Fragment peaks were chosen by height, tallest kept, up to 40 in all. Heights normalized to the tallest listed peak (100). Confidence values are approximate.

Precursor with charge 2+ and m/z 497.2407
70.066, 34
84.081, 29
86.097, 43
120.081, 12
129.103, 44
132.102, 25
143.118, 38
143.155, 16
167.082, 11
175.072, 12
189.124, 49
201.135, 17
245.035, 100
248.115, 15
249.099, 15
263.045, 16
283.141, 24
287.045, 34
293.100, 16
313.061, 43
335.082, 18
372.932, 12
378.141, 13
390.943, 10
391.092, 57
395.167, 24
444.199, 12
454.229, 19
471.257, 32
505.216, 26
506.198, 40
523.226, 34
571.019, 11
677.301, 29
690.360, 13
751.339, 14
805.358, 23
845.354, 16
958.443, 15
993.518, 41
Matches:
  QHEQPGQGI | 99%
Molecular formula: C41H64N14O15
Precursor error: -0.7 ppm
Bond coverage: 5 of 8
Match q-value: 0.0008
Organism: Homo sapiens
Observed mass: 992.467 Da
Order not fixed by the main ion series: Q1-E3, P5-G6
Fragment ions: [(70.066, "immonium P"), (86.097, "immonium L/I"), (132.102, "y1"), (189.124, "y2"), (248.115, "b2-H2O"), (249.099, "b2-NH3"), (283.141, "int QPG"), (378.141, "b3-NH3"), (395.167, "b3"), (454.229, "y5-NH3"), (471.257, "y5"), (505.216, "b4-H2O"), (506.198, "b4-NH3"), (523.226, "b4"), (677.301, "b6"), (805.358, "b7"), (845.354, "b8-NH3")]

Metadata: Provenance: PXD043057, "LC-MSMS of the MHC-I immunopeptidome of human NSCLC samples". Sample source (organism): Homo sapiens. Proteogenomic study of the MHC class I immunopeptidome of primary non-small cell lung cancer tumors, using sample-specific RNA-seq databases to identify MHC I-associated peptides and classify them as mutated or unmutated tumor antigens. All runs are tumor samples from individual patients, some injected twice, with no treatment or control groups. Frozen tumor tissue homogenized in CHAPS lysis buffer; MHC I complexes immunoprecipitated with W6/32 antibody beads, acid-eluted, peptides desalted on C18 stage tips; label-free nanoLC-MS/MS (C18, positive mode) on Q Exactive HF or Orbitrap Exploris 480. Experimental condition: material: lung tumor tissue; clinical group: non-small cell lung carcinoma; extract: MHC class I immunoprecipitation (W6/32), eluted peptides. Prep note: protease digestion skipped.